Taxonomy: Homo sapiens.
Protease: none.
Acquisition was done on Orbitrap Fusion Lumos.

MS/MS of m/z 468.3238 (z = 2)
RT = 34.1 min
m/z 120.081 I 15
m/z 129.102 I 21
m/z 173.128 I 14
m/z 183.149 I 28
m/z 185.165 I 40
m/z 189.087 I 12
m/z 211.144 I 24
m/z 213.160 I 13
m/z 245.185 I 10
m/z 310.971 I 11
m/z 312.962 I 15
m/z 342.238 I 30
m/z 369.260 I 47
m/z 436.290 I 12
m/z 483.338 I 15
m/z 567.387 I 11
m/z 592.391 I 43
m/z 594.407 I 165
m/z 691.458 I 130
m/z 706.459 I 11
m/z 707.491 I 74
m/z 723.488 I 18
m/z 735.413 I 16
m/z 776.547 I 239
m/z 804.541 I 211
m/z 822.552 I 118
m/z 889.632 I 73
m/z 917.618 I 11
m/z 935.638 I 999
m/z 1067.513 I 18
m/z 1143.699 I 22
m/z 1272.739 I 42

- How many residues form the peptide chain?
  Residues: 8.

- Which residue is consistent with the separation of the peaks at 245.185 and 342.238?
  With a residue mass of 97.053, proline (P) matches the gap of 97.053.

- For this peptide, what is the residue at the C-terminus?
  Leucine or isoleucine [L/I].

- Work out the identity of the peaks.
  {"y2 +LL": 245.185, "y3 +P": 342.238, "y5 +PK": 567.387, "y6 +R": 723.488, "y7 +V": 822.552, "b2 +LV": 213.160, "b3 +R": 369.260, "b5 +PK": 594.407, "b6 +P": 691.458, "b7 +L": 804.541, "y6-NH3": 706.459, "a2": 185.165, "a7": 776.547, "precursor": 935.638, "int PKPL": 436.290}

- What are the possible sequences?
  LVRPKPLL (confident)

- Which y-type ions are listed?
  y2, y3, y5, y6 and y7.

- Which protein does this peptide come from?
  E3 ubiquitin-protein ligase Mdm2 (MDM2, Q00987), residues 27 to 34.